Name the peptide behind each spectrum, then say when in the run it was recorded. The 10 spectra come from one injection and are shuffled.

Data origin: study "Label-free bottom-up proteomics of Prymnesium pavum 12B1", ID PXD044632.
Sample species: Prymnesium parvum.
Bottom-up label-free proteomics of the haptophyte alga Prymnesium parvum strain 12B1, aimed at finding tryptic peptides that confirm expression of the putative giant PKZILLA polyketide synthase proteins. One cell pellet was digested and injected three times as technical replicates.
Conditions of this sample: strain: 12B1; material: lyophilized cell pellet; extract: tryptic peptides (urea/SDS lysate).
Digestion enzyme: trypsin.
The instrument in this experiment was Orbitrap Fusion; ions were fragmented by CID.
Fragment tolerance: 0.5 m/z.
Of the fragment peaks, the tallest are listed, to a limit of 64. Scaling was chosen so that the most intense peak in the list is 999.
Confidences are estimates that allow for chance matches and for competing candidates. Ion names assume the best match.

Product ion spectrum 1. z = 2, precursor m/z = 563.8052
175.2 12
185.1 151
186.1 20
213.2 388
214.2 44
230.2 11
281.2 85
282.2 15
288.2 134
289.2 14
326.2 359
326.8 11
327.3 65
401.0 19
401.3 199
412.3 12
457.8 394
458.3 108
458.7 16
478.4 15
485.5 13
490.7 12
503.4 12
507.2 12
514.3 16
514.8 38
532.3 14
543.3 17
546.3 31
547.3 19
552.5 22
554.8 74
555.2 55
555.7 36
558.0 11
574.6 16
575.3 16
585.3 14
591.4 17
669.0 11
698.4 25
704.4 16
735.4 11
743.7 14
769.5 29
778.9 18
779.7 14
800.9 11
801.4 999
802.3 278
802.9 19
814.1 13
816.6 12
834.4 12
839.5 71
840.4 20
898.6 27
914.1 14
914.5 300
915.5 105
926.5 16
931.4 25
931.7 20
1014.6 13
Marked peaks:
- y2 +LR, 288.2
- y7, 801.4
- y7^2, 401.3
- y8 +L, 914.5
- y8^2, 457.8
- b2 +IV, 213.2
- b3 +L, 326.2
- b5 +PE, 552.5
- b8 +GDD, 839.5
- a2, 185.1
- p-H2O^2, 554.8
- y7 M+1, 802.3
- b8 M+1, 840.4
- y8 M+1, 915.5
ID: IVLPEGDDLR (99%)
Retention time: 70.4 min

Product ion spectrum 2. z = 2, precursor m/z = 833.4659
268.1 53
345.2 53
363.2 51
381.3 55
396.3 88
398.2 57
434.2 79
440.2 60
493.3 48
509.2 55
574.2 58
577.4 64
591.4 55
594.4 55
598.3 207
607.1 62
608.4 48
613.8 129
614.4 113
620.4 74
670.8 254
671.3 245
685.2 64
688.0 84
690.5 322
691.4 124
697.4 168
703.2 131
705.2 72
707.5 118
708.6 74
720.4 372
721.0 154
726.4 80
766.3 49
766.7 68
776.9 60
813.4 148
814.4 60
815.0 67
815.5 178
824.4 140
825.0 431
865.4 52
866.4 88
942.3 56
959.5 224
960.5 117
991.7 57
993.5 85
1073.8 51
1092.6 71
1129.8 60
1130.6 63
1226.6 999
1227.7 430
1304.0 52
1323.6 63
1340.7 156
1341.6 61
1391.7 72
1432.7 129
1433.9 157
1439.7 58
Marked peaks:
- y3 +ESK, 363.2
- y4 +A, 434.2
- y5 +W, 620.4
- y9, 959.5
- y12 +PGL, 1226.6
- y12^2, 613.8
- y13 +N, 1340.7
- y13^2, 670.8
- y14 +V, 1439.7
- y14^2, 720.4
- y15^2 +L, 776.9
- b4, 440.2
- b6 +PG, 594.4
- b7 +L, 707.5
- b14, 1432.7
- y3-H2O, 345.2
- y8-H2O, 813.4
- b6-NH3, 577.4
- b7-NH3, 690.5
- p-H2O^2, 824.4
- b7-NH3 M+1, 691.4
- y9 M+1, 960.5
- y12 M+1, 1227.7
- y13 M+1, 1341.6
ID: LLVNPGLKPGGWAESK (99%)
Retention time: 76.3 min

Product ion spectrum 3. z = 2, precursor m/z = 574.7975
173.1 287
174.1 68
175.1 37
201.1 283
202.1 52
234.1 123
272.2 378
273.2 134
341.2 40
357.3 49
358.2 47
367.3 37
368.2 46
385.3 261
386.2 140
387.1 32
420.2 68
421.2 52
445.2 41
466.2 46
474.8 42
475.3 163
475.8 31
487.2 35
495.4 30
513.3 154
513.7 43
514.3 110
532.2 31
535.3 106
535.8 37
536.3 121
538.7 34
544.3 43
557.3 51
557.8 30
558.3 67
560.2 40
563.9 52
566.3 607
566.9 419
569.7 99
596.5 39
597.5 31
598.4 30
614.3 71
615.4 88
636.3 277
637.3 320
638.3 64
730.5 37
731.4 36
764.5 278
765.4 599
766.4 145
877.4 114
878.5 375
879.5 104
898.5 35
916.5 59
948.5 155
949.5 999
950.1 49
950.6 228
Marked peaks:
- y2 +SK, 234.1
- y3 +W, 420.2
- y4 +D, 535.3
- y5 +T, 636.3
- y6 +Q, 764.5
- y7 +L, 877.4
- y8 +A, 948.5
- y8^2, 474.8
- b2 +SL, 201.1
- b3 +A, 272.2
- b4 +L, 385.3
- b5 +Q, 513.3
- b6 +T, 614.3
- b4-H2O, 367.3
- b5-H2O, 495.4
- a2, 173.1
- a4, 357.3
ID: SLALQTDWSK (99%)
Retention time: 72.5 min

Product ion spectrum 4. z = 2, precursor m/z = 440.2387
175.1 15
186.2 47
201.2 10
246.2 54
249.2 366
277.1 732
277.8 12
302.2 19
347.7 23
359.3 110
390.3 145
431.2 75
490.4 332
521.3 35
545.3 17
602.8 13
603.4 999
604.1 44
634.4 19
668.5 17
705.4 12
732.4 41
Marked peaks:
- y1 +R, 175.1
- y2 +A, 246.2
- y3 +L, 359.3
- y4 +M, 490.4
- y5 +I, 603.4
- y6 +E, 732.4
- b2 +FE, 277.1
- b3 +I, 390.3
- b4 +M, 521.3
- b5 +L, 634.4
- b6 +A, 705.4
- a2, 249.2
- p-H2O^2, 431.2
ID: FEIMLAR (99%)
Retention time: 79.6 min

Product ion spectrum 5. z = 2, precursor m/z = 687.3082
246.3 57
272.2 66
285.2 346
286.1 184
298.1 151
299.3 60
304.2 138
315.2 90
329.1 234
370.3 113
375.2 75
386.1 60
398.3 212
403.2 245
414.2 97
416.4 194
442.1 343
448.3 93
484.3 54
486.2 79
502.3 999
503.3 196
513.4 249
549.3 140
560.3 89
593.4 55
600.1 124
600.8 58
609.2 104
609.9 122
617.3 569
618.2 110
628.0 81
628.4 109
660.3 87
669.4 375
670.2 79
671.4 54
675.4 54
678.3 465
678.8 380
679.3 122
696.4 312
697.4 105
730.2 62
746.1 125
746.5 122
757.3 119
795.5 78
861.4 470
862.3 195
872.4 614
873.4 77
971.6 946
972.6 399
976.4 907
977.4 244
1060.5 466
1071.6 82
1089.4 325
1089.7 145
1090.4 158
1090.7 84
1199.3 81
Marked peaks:
- y2 +ER, 304.2
- y4 +PT, 502.3
- y5 +D, 617.3
- y6 +E, 746.5
- y7 +D, 861.4
- y8 +D, 976.4
- y9 +L, 1089.4
- b3 +VGQ, 285.2
- b4 +L, 398.3
- b5 +D, 513.4
- b6 +D, 628.4
- b7 +E, 757.3
- b8 +D, 872.4
- y4-H2O, 484.3
- a4, 370.3
- p-H2O^2, 678.3
- y4 M+1, 503.3
- y5 M+1, 618.2
- y7 M+1, 862.3
- b8 M+1, 873.4
- y8 M+1, 977.4
ID: VGQLDDEDPTER (99%)
Retention time: 41.0 min

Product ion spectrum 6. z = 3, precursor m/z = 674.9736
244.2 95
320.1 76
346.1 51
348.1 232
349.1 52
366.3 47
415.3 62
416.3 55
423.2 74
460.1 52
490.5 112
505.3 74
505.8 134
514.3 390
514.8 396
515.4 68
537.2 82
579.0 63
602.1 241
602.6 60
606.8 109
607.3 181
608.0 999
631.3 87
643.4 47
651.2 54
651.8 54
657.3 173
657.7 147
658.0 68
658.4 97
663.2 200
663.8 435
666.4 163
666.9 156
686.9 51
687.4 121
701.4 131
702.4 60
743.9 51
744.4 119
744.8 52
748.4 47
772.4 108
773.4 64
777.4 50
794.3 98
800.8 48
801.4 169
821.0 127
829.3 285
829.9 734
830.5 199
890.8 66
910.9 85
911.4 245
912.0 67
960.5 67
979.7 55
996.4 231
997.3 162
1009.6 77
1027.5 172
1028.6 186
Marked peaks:
- y2 +PK, 244.2
- y6, 701.4
- y7 +A, 772.4
- y10 +PGT, 1027.5
- y10^2, 514.3
- y12^2 +GK, 607.3
- y13^2 +C(cam), 686.9
- y14^2 +N, 743.9
- y15^2 +N, 801.4
- y16^2 +G, 829.9
- y17^2 +Y, 910.9
- y17^3, 608.0
- b3 +DSY, 366.3
- b4 +G, 423.2
- b5 +N, 537.2
- b6 +N, 651.2
- b9 +C(cam)GK, 996.4
- y10-H2O, 1009.6
- b3-H2O, 348.1
- b7-NH3, 794.3
- y6 M+1, 702.4
- y7 M+1, 773.4
- b9 M+1, 997.3
ID: DSYGNNC(cam)GKPGTATENLPK (99%)
Retention time: 40.9 min

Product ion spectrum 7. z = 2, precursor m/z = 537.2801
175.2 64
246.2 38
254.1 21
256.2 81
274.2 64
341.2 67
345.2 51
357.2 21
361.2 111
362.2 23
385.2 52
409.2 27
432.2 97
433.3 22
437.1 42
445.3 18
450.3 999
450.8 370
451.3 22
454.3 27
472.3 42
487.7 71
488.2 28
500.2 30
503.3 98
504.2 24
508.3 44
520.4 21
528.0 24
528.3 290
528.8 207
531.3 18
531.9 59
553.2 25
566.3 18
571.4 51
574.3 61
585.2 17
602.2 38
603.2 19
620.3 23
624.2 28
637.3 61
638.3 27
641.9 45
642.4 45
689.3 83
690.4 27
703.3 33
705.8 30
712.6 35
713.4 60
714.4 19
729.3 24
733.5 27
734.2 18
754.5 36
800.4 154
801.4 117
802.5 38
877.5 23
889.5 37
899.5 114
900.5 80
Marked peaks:
- y2 +VR, 274.2
- y3 +S, 361.2
- y4 +A, 432.2
- y5 +A, 503.3
- y6 +A, 574.3
- y7 +D, 689.3
- y7^2, 345.2
- y9 +PL, 899.5
- y9^2, 450.3
- b4, 385.2
- b5 +D, 500.2
- b6 +A, 571.4
- b7 +A, 642.4
- b8 +A, 713.4
- b9 +S, 800.4
- y2-H2O, 256.2
- b3-H2O, 254.1
- b6-H2O, 553.2
- a5, 472.3
- p-H2O^2, 528.3
- y3 M+1, 362.2
- y4 M+1, 433.3
- y5 M+1, 504.2
- y7 M+1, 690.4
- b8 M+1, 714.4
- y9 M+1, 900.5
ID: SSPLDAAASVR (99%)
Retention time: 55.9 min

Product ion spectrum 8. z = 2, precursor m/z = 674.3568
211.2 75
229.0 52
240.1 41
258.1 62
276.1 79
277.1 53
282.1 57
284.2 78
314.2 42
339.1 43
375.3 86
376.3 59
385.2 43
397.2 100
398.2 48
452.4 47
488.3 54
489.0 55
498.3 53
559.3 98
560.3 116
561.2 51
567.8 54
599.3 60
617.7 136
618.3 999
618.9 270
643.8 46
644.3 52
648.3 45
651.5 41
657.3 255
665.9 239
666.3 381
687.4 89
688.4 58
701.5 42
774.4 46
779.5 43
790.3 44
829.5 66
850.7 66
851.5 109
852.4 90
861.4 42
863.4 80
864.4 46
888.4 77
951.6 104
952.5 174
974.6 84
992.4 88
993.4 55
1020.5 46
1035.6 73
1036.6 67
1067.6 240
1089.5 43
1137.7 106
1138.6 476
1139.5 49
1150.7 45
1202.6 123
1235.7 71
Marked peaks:
- y2 +EK, 276.1
- y3 +V, 375.3
- y4 +L, 488.3
- y5 +A, 559.3
- y6 +Q, 687.4
- y8 +TY, 951.6
- y10 +AD, 1137.7
- y11^2 +P, 618.3
- b2 +LP, 211.2
- b3 +A, 282.1
- b4 +D, 397.2
- b5 +T, 498.3
- y2-H2O, 258.1
- y10-H2O^2, 560.3
- p-NH3^2, 666.3
ID: LPADTYQALVEK (99%)
Retention time: 74.3 min

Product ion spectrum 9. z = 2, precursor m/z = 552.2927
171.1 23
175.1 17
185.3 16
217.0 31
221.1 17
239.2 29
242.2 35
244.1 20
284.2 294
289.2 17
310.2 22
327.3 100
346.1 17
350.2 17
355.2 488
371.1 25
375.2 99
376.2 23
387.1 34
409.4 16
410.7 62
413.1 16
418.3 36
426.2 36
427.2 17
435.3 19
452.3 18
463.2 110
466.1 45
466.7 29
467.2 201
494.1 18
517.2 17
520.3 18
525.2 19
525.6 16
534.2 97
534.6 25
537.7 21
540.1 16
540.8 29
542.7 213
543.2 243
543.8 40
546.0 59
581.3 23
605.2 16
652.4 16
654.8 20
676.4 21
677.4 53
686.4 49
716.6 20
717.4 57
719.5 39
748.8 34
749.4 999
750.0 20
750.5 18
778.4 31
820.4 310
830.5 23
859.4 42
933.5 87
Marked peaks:
- y4, 418.3
- y5 +Y, 581.3
- y7 +PA, 749.4
- y7^2, 375.2
- y8 +A, 820.4
- y8^2, 410.7
- y9 +I, 933.5
- y9^2, 467.2
- b2 +GI, 171.1
- b3 +I, 284.2
- b4 +A, 355.2
- b5 +P, 452.3
- b7 +AY, 686.4
- a4, 327.3
- p-H2O^2, 543.2
ID: GIIAPAYEGGR (99%)
Retention time: 53.1 min

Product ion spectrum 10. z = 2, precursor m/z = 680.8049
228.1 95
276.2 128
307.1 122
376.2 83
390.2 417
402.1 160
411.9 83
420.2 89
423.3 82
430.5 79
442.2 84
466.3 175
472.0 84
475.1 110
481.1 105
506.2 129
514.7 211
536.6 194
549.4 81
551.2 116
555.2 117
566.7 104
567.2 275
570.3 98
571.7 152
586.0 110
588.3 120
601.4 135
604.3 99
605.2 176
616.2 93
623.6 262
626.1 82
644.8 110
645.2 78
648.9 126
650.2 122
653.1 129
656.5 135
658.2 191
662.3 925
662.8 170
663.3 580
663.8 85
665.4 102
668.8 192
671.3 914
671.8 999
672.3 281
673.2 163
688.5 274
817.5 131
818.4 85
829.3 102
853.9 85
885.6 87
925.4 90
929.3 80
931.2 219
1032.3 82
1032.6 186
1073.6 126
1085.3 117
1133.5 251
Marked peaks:
- y3 +NMR, 420.2
- y4 +M, 551.2
- y5 +H, 688.5
- y6 +E, 817.5
- y7^2 +N, 466.3
- y8 +T, 1032.6
- y9 +T, 1133.5
- b2 +NL, 228.1
- b4 +TT, 430.5
- b6-NH3, 656.5
- a6, 645.2
- p-H2O^2, 671.8
- y6 M+1, 818.4
ID: NLTTNEHMNMR (99%)
Retention time: 32.9 min